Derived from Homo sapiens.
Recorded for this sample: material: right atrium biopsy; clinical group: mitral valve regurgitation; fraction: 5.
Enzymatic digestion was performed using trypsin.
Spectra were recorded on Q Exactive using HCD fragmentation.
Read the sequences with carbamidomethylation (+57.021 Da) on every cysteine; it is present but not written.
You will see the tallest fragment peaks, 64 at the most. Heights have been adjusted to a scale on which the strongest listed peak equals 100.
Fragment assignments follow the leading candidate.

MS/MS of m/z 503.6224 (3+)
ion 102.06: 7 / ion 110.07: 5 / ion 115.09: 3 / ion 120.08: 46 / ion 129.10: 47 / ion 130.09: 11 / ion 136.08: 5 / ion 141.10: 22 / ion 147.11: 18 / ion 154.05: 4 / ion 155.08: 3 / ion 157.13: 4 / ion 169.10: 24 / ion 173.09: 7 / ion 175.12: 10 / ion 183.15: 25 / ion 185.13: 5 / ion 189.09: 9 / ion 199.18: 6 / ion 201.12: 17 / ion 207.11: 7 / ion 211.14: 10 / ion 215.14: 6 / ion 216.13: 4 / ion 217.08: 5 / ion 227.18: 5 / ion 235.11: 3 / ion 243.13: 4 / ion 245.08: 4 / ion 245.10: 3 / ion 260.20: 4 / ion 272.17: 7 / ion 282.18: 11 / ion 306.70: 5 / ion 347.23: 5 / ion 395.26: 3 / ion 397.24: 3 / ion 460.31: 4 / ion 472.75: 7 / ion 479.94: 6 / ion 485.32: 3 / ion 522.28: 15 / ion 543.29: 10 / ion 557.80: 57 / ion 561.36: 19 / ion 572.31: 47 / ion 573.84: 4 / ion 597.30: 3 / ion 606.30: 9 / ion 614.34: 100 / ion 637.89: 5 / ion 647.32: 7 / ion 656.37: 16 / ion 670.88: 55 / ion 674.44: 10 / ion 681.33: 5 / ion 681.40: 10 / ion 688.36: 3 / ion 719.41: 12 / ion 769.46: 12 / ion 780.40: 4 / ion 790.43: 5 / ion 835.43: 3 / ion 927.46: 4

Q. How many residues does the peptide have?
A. Residues: 14.

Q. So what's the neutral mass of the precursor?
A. 1507.845 Da, where the mass equals 3 times (m/z − 1.00728).

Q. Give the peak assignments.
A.
175.12 y1
572.31 y5
472.75 y8 2+
522.28 y9 2+
557.80 y10 2+
614.34 y11 2+
670.88 y12 2+
719.41 y13 2+
479.94 y13 3+
169.10 b2
282.18 b3
395.26 b4
927.46 y8-NH3
141.10 a2
155.08 internal TA-H2O
157.13 internal IA-CO
173.09 internal TA
183.15 internal PI-CO
185.13 internal IA
199.18 internal II-CO
201.12 internal VT
211.14 internal PI
227.18 internal II

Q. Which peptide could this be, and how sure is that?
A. APIIAVTRN(+0.98)PQTAR, confident